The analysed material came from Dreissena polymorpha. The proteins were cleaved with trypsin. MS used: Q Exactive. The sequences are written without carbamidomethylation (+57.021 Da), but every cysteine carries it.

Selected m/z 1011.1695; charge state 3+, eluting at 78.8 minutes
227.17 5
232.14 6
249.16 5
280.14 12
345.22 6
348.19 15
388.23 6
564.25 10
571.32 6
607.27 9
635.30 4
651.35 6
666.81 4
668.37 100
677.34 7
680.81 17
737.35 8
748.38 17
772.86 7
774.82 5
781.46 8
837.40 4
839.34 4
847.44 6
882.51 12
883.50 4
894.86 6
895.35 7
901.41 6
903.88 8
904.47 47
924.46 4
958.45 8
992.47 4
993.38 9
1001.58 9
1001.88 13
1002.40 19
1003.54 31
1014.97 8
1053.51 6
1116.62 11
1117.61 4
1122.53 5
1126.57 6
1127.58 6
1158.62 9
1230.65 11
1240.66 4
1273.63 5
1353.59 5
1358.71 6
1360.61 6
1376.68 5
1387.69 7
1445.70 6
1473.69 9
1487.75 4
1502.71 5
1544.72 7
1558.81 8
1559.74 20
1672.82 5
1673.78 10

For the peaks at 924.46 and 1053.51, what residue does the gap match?
They sit 129.05 apart, and that matches glutamate (E) (residue mass 129.04).

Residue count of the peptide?
It contains 27 residues.

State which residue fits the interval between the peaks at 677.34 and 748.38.
Gap of 71.04 observed, consistent with residue mass 71.04 for alanine (A).

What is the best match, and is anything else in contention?
- AAHPDRYIECFIAEQNLVGVAIGCATR (prob. 99%)

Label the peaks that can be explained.
y5: 564.25
y6: 677.34
y7: 748.38
y8: 847.44
y9: 904.47
y10: 1003.54
y11: 1116.62
y12: 1230.65
y13: 1358.71
y14: 1487.75
y15: 1558.81
y24++: 1376.68
b3: 280.14
b8: 924.46
b9: 1053.51
b10++: 607.27
b11: 1360.61
b11++: 680.81
b12: 1473.69
b12++: 737.35
b13: 1544.72
b13++: 772.86
b14: 1673.78
b14++: 837.40
b15++: 901.41
b16++: 958.45
b17++: 1014.97
a12: 1445.70
Probable co-eluting peptide: ALYLGDNDFETLPPEIGR, charge 2, m/z 1010.51; its peaks: y2 232.14, y3 345.22, b3 348.19, y5 571.32, y6 668.37, y10 1158.62, y11 1273.63, y12 1387.69, y13 1502.71, y15 1672.82